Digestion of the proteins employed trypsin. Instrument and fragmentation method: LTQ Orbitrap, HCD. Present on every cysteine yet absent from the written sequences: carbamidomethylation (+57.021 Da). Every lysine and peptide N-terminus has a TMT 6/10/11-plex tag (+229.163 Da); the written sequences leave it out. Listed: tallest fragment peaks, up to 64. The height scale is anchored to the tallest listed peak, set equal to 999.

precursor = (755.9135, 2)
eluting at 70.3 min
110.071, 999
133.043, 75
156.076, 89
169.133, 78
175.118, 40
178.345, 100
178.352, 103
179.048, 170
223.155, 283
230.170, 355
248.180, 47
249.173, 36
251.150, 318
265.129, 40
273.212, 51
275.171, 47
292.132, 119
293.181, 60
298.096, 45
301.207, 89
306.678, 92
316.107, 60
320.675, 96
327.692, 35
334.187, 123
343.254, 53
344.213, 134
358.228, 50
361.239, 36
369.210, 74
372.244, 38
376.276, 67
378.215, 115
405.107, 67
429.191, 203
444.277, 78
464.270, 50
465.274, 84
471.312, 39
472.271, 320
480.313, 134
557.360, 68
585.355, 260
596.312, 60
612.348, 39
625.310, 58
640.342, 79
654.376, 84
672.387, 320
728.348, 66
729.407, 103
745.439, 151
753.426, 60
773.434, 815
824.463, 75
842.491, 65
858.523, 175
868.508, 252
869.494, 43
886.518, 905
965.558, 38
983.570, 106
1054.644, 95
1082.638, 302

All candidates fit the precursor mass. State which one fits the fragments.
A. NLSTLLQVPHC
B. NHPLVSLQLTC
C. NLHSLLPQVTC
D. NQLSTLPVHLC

Choice D (NQLSTLPVHLC).

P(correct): 0.99
Fragment matches:
  110.071 imm. H
  133.043 imm. C(cam)
  179.048 y1
  223.155 HL-CO internal
  230.170 cleaved tag
  251.150 HL internal
  292.132 y2
  334.187 PVH internal
  344.213 b1
  429.191 y3
  444.277 a2
  472.271 b2
  557.360 a3
  585.355 b3
  625.310 y5
  654.376 b4-H2O
  672.387 b4
  745.439 a5
  773.434 b5
  858.523 a6
  868.508 b6-H2O
  869.494 b6-NH3
  886.518 b6
  965.558 b7-H2O
  983.570 b7
  1054.644 a8
  1082.638 b8